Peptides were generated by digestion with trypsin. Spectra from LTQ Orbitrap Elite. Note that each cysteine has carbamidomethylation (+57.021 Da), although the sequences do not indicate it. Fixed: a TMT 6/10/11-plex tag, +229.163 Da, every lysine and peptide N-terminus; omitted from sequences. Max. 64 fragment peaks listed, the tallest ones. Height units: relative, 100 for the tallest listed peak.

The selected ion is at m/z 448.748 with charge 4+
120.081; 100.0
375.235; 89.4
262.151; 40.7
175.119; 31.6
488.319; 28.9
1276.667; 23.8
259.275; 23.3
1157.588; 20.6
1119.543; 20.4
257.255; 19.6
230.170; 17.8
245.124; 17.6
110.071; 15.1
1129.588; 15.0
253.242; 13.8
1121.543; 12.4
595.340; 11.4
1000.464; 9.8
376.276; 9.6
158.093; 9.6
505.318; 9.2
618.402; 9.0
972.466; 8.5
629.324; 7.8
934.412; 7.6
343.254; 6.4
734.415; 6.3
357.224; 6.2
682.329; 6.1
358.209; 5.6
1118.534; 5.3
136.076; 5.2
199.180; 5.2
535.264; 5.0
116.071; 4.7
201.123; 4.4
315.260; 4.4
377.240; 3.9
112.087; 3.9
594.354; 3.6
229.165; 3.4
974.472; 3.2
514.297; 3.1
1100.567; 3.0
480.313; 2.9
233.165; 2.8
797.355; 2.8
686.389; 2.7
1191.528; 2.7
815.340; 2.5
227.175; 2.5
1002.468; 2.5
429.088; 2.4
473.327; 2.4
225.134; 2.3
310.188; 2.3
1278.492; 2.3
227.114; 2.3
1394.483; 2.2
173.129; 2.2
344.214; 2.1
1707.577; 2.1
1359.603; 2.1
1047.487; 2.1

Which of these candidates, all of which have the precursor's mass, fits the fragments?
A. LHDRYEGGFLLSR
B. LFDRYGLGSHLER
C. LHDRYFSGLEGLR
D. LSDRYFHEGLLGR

LHDRYEGGFLLSR, option A. Matched b and y ions per candidate: 9 for A, 2 for B, 4 for C and 2 for D.

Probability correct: 0.99
Identified fragments:
mz,ion
110.071,H immonium
112.087,R-NH3 immonium
120.081,F immonium
136.076,Y immonium
158.093,y1-NH3
173.129,internal LS-CO
175.119,y1
199.180,internal LL-CO
201.123,internal LS
227.175,internal LL
230.170,whole tag
245.124,y2-NH3
262.151,y2
315.260,a1
343.254,b1
357.224,y3-H2O
358.209,y3-NH3
375.235,y3
480.313,b2
488.319,y4
595.340,b3
734.415,b4-NH3
1100.567,b7
1129.588,a8
1157.588,b8